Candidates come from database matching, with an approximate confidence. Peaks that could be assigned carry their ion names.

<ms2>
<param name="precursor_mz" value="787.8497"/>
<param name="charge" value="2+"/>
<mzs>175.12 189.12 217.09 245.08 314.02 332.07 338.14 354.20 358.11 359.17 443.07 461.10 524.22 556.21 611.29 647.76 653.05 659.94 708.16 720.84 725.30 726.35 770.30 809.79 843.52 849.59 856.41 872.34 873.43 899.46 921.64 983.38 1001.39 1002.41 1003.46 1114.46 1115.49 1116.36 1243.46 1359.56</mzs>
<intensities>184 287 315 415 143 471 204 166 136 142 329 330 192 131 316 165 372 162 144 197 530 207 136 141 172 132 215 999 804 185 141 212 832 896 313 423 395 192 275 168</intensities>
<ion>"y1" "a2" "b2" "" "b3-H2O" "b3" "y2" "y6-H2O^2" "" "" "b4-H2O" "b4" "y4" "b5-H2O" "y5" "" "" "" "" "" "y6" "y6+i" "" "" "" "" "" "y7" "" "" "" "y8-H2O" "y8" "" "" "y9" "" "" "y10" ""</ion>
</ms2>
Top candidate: SEDELEFNSSVYR 0.99
Calculated monoisotopic mass: 1573.6896 Da; Backbone bonds with an ion: 10 of 12; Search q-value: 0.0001; Source protein: Hemolysin-type calcium-binding region (Tery_3470, Q10YW4); Location: 306-318; Neutral mass: 1573.685 Da

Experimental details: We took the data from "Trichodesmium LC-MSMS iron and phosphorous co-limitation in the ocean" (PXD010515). Organism(s): Trichodesmium erythraeum IMS101. Trichodesmium erythraeum IMS101 was grown under replete, iron-limited, phosphorus-limited and Fe/P co-limited conditions. Cell lines had been selected under 380 or 750 ppm CO2 for about 7 years. The study compares label-free proteomes across nutrient and CO2 treatments with three biological replicates each. Conditions of this sample: strain: IMS101. Proteins were proteolysed with trypsin. Instrument used: Orbitrap Fusion. Fragments were measured at unit resolution, so match them within 0.5 m/z.